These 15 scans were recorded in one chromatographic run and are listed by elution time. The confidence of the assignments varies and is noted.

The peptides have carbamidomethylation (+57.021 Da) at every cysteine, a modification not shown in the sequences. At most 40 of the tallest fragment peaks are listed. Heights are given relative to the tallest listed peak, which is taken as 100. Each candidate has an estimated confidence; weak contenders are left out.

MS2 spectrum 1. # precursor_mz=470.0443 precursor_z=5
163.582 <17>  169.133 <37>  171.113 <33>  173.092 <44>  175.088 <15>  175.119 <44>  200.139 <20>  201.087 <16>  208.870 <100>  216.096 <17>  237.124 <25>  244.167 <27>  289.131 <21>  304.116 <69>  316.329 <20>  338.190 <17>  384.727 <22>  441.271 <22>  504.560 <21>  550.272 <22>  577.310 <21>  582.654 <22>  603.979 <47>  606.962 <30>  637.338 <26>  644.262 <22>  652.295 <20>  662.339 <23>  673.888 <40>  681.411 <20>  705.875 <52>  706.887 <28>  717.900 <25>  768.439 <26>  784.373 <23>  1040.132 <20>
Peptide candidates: {"VAEAFQCKPVEGM[Oxidation]LSHQLKR at M+2": "favoured, 80%", "VAEAFQCKP[Oxidation]VEGMLSHQLKR at M+2": "outside chance, 5%"}
Positional isomers that this scan does not fully resolve.
Ions assigned for the first candidate:
* 171.113 = b2
* 175.119 = y1
* 200.139 = y3-NH3^2
* 384.727 = y6^2
* 441.271 = y7^2
* 681.411 = y5
* 705.875 = y12^2
* 768.439 = y6

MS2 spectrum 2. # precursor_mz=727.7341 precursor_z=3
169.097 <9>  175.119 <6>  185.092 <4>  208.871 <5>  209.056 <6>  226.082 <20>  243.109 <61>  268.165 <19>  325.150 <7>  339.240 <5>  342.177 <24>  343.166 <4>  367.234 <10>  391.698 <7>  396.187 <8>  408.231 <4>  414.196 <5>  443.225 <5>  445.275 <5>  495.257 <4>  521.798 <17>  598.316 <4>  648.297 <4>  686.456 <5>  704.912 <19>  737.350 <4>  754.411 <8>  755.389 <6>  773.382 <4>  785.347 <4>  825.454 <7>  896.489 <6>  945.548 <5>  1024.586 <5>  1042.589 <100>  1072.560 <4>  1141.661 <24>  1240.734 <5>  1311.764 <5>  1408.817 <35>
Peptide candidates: not identified

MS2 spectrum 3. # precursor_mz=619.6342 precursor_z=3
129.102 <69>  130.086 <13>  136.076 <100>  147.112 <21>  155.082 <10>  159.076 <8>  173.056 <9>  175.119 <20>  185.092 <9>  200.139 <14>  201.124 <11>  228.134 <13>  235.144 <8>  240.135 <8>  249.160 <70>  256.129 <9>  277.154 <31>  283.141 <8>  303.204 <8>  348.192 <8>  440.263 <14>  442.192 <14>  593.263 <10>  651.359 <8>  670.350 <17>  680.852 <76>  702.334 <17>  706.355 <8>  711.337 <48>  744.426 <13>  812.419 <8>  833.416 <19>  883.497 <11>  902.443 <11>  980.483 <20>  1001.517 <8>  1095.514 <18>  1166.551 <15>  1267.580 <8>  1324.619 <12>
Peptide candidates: {"LYASPGTADFYTEHGVK at M+1": "secure, 99%"}
Ions assigned:
* 129.102 = y1-H2O
* 130.086 = y1-NH3
* 136.076 = immonium Y
* 147.112 = y1
* 155.082 = int. PG
* 159.076 = int. AS
* 185.092 = int. SP
* 249.160 = a2
* 256.129 = int. ASP
* 277.154 = b2
* 303.204 = y3
* 348.192 = b3
* 440.263 = y4
* 442.192 = int. PGTAD
* 670.350 = y6
* 702.334 = y13-H2O^2
* 711.337 = y13^2
* 833.416 = y7
* 980.483 = y8
* 1095.514 = y9
* 1166.551 = y10
* 1267.580 = y11
* 1324.619 = y12

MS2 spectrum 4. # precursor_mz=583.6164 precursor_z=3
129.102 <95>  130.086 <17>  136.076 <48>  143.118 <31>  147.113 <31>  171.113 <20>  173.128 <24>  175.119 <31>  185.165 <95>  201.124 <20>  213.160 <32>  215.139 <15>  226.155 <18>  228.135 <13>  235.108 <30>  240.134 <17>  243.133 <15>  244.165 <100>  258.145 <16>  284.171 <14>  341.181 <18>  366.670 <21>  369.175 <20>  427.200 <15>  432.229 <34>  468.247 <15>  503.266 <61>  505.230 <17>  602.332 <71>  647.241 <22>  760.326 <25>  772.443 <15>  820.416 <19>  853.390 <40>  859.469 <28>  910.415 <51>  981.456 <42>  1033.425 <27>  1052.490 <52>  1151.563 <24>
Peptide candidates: {"GKDECGIESGIVAGMPK at M+1": "secure, 99%"}
Ions assigned:
* 129.102 = y1-H2O
* 130.086 = y1-NH3
* 147.113 = y1
* 226.155 = y2-H2O
* 228.135 = int. VAG
* 240.134 = int. SGI-H2O
* 244.165 = y2
* 258.145 = int. SGI
* 432.229 = y4
* 503.266 = y5
* 602.332 = y6
* 647.241 = b6
* 760.326 = b7
* 772.443 = y8
* 859.469 = y9
* 1033.425 = b10

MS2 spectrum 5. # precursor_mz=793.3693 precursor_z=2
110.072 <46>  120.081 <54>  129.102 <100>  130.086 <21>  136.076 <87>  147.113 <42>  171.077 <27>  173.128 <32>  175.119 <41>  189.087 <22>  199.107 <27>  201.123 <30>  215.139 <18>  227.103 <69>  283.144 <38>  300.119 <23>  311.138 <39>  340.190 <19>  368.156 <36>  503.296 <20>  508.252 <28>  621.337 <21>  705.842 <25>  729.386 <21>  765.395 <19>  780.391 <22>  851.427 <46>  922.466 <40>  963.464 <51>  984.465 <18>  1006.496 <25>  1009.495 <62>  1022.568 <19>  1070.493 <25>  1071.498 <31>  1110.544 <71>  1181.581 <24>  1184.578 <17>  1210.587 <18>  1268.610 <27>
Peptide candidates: {"SSPELSAM[Oxidation]FDSIQR at M+2": "uncertain, 60%"}
Ions assigned:
* 120.081 = immonium F
* 175.119 = y1
* 503.296 = y4
* 765.395 = y6
* 1006.496 = y9-CH4SO
* 1070.493 = y9
* 1071.498 = y9+i

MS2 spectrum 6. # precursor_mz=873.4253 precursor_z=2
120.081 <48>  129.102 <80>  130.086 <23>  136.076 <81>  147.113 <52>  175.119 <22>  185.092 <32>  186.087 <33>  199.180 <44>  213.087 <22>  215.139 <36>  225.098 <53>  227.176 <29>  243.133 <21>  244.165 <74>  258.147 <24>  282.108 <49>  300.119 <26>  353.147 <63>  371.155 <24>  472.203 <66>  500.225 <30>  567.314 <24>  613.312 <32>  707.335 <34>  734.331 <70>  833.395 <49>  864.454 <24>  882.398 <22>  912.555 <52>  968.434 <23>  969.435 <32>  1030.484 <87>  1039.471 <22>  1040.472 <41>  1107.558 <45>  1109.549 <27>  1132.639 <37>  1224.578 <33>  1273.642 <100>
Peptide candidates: {"DPSATPGGELIFGGSDPK at M+1": "probable, 90%"}
Ions assigned:
* 120.081 = immonium F
* 129.102 = y1-H2O
* 130.086 = y1-NH3
* 147.113 = y1
* 185.092 = a2
* 213.087 = b2
* 244.165 = y2
* 282.108 = b3-H2O
* 300.119 = b3
* 353.147 = b4-H2O
* 371.155 = b4
* 472.203 = b5
* 567.314 = int. PGGELI
* 707.335 = y7
* 1224.578 = b13-H2O
* 1273.642 = y13

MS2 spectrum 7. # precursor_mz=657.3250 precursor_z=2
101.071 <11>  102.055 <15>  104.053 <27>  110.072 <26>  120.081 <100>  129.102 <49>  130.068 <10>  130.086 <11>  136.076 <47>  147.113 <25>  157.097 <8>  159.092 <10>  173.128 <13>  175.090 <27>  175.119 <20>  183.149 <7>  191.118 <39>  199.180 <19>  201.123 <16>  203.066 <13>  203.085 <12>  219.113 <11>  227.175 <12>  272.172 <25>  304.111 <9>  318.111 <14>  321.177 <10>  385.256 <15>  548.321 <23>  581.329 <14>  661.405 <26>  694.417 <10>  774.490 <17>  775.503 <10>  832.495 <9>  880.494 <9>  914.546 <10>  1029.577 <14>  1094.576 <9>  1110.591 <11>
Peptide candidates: {"SDETWIFLSSK at M+1": "secure, 99%"}
Ions assigned:
* 102.055 = immonium E
* 120.081 = immonium F
* 129.102 = y1-H2O
* 130.086 = y1-NH3
* 147.113 = y1
* 159.092 = immonium W
* 203.066 = b2
* 304.111 = a3
* 321.177 = y3
* 581.329 = y5
* 694.417 = y6
* 880.494 = y7
* 1110.591 = y9

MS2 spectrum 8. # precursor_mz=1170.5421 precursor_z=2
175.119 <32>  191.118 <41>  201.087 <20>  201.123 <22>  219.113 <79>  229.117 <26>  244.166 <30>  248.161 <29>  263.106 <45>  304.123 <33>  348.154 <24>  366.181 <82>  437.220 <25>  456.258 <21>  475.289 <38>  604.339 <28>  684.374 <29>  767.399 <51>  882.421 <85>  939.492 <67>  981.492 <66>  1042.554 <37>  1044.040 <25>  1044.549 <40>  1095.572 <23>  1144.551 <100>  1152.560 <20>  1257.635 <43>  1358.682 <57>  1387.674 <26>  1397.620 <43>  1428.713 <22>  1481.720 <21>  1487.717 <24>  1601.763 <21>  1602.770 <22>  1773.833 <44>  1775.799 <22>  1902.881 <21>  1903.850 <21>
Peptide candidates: {"AFFAEGDNETLYVDYENITK at M+1": "secure, 99%"}
Ions assigned:
* 191.118 = a2
* 201.087 = int. AE
* 219.113 = b2
* 248.161 = y2
* 348.154 = int. FAE
* 366.181 = b3
* 437.220 = b4
* 475.289 = y4
* 604.339 = y5
* 767.399 = y6
* 882.421 = y7
* 981.492 = y8
* 1144.551 = y9
* 1257.635 = y10
* 1358.682 = y11
* 1487.717 = y12
* 1601.763 = y13
* 1602.770 = y13+i
* 1773.833 = y15
* 1902.881 = y16

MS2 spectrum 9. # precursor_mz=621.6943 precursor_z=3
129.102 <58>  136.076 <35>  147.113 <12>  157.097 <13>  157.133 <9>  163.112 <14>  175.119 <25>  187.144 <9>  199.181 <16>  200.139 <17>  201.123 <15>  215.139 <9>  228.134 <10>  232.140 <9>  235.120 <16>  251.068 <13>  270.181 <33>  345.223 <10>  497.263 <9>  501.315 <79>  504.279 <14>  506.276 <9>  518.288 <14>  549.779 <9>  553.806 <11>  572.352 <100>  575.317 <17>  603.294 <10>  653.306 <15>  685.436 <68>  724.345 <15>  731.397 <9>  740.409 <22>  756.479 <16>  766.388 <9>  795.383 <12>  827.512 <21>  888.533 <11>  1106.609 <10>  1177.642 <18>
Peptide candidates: {"GVIIPHSALM[Oxidation]AAIAGVIGR at M+1": "secure, 99%"}
Ions assigned:
* 129.102 = a2
* 157.097 = b2
* 175.119 = y1
* 228.134 = int. AGV
* 232.140 = y2
* 235.120 = int. PH
* 270.181 = b3
* 345.223 = y3
* 501.315 = y5
* 506.276 = int. PHSAL
* 518.288 = b10^2
* 553.806 = b11^2
* 572.352 = y6
* 653.306 = int. PHSALM[Oxidation]
* 685.436 = y7
* 731.397 = y15-H2O^2
* 740.409 = y15^2
* 756.479 = y8
* 827.512 = y9
* 888.533 = b9
* 1106.609 = b11
* 1177.642 = b12

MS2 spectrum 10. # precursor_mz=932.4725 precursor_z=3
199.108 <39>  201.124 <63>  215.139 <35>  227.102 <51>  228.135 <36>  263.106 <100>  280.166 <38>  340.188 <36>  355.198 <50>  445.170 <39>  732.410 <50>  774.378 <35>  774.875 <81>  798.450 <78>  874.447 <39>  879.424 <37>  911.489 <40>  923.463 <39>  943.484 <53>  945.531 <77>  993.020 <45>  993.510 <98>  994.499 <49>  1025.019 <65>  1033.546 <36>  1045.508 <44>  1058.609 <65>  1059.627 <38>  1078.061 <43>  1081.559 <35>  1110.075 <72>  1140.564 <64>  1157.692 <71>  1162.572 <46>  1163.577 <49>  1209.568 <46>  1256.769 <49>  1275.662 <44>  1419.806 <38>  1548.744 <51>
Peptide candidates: {"YDPSIGIYGM[Oxidation]DFYVVLGRPGFNVAK at M+1": "probable, 90%"}
Ions assigned:
* 201.124 = y2-NH3
* 355.198 = int. PSIG
* 445.170 = b4-H2O
* 732.410 = y7
* 911.489 = y17-CH4SO^2
* 943.484 = y17^2
* 945.531 = y9
* 993.020 = y18-CH4SO^2
* 1025.019 = y18^2
* 1058.609 = y10
* 1081.559 = y19^2
* 1110.075 = y20^2
* 1157.692 = y11
* 1256.769 = y12
* 1419.806 = y13

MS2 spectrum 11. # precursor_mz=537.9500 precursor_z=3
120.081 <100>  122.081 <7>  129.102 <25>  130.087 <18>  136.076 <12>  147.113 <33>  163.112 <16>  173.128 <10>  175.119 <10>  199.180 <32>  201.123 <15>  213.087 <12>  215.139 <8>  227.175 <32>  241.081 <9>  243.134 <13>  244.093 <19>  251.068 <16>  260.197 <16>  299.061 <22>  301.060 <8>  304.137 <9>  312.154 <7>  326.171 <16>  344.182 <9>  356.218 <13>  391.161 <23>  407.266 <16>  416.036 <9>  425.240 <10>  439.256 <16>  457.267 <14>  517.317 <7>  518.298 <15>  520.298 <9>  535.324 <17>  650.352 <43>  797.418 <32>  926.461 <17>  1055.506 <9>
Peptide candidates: {"ILETVEEFDQFLK at M+1": "secure, 99%"}
Ions assigned:
* 120.081 = immonium F
* 129.102 = y1-H2O
* 130.087 = y1-NH3
* 147.113 = y1
* 173.128 = int. TV-CO
* 199.180 = a2
* 201.123 = int. TV
* 215.139 = int. LE-CO
* 227.175 = b2
* 243.134 = int. LE
* 244.093 = int. DQ
* 260.197 = y2
* 326.171 = int. LET-H2O
* 344.182 = int. LET
* 356.218 = b3
* 391.161 = int. FDQ
* 407.266 = y3
* 439.256 = b4-H2O
* 457.267 = b4
* 517.317 = y4-H2O
* 518.298 = y4-NH3
* 535.324 = y4
* 650.352 = y5
* 797.418 = y6
* 926.461 = y7
* 1055.506 = y8

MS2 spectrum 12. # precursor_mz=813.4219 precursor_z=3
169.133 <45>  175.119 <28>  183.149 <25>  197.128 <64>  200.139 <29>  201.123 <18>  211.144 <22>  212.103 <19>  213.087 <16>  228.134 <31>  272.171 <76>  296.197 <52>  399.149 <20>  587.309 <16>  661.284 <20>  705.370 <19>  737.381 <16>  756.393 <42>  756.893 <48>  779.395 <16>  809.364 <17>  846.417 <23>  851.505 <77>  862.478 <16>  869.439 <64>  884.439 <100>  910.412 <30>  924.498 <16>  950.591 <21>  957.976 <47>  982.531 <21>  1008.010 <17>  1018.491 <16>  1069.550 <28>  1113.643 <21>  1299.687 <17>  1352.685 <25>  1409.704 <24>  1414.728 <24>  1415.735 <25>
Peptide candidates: {"GGIPVVFPNFGPWSLGPQHGFAR at M+1": "probable, 90%"}
Ions assigned:
* 175.119 = y1
* 200.139 = a3
* 228.134 = b3
* 296.197 = int. PVV
* 587.309 = y5
* 737.381 = y20^3
* 869.439 = y8
* 884.439 = y16^2
* 957.976 = y17^2
* 982.531 = y9
* 1069.550 = y10
* 1352.685 = y12
* 1409.704 = y13

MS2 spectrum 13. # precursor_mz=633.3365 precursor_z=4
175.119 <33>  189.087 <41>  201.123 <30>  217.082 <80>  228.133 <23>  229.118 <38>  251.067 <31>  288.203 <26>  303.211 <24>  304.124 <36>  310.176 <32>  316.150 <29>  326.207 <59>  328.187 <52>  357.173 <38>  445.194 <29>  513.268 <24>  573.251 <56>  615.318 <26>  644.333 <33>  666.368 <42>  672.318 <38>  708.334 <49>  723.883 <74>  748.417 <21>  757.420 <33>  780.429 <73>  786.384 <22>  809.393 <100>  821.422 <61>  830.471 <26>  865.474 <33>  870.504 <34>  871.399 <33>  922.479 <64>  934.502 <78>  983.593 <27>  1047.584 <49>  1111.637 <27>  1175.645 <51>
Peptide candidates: {"SEVEQVQAVIDGVQLLIEM[Oxidation]EKR at M+1": "secure, 98%"}
Ions assigned:
* 175.119 = y1
* 189.087 = a2
* 201.123 = int. EV-CO
* 217.082 = b2
* 228.133 = int. QV
* 229.118 = int. EV
* 303.211 = y2
* 316.150 = b3
* 328.187 = int. VID
* 445.194 = b4
* 573.251 = b5
* 644.333 = y5-CH4SO
* 666.368 = y11^2
* 672.318 = b6
* 708.334 = y5
* 723.883 = y12^2
* 757.420 = y6-CH4SO
* 780.429 = y13^2
* 821.422 = y6
* 865.474 = y15^2
* 870.504 = y7-CH4SO
* 934.502 = y7
* 983.593 = y8-CH4SO
* 1047.584 = y8
* 1175.645 = y9

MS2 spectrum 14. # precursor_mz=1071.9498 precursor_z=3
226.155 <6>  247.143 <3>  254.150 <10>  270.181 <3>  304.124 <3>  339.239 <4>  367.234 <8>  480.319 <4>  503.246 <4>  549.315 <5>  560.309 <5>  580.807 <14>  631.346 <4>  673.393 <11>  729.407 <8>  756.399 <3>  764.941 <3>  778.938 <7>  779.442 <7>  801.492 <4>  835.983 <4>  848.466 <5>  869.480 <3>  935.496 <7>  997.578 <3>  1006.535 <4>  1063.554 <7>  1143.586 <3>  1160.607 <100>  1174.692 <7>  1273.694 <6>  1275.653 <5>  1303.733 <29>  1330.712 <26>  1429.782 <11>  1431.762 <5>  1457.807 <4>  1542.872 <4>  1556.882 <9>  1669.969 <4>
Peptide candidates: {"VFLEALKPYIEPGVIIVGLPGASGLEFQVR at M+2": "secure, 99%"}
Ions assigned:
* 226.155 = int. KP
* 247.143 = b2
* 254.150 = int. PGV
* 270.181 = int. GVI
* 339.239 = int. LKP
* 367.234 = int. PGVI
* 480.319 = int. PGVII
* 549.315 = y4
* 560.309 = b5
* 580.807 = y11^2
* 673.393 = b6
* 729.407 = b13^2
* 778.938 = b14^2
* 779.442 = b14^2+i
* 801.492 = b7
* 848.466 = y7
* 935.496 = y8
* 1006.535 = y9
* 1063.554 = y10
* 1143.586 = y11-NH3
* 1160.607 = y11
* 1174.692 = b10
* 1273.694 = y12
* 1303.733 = b11
* 1330.712 = y13
* 1429.782 = y14
* 1457.807 = b13
* 1542.872 = y15
* 1556.882 = b14
* 1669.969 = b15

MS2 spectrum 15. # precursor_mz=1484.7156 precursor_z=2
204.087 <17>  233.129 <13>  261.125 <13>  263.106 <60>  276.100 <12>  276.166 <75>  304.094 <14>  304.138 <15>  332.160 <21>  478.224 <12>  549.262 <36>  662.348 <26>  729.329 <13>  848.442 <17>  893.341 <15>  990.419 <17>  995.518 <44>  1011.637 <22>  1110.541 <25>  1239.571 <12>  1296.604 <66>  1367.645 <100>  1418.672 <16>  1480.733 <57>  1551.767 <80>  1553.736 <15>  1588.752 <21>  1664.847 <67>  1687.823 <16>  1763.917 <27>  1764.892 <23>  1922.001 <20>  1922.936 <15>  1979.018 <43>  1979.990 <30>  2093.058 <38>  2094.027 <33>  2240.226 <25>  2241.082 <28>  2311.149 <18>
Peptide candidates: {"YFSPYAFNGGTVLAIAGEDFSVIASDTR": "secure, 99%"}
Ions assigned:
* 233.129 = int. PY-CO
* 261.125 = int. PY
* 276.166 = y2
* 332.160 = int. FSP
* 478.224 = y4
* 549.262 = y5
* 662.348 = y6
* 729.329 = b6
* 848.442 = y8
* 995.518 = y9
* 1110.541 = y10
* 1239.571 = y11
* 1296.604 = y12
* 1367.645 = y13
* 1480.733 = y14
* 1551.767 = y15
* 1664.847 = y16
* 1763.917 = y17
* 1922.001 = y19
* 1979.018 = y20
* 2093.058 = y21
* 2311.149 = y23

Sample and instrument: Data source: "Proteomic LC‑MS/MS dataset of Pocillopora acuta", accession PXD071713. Derived from Pocillopora acuta. Digested with trypsin. Run on Q Exactive HF, fragmented with HCD.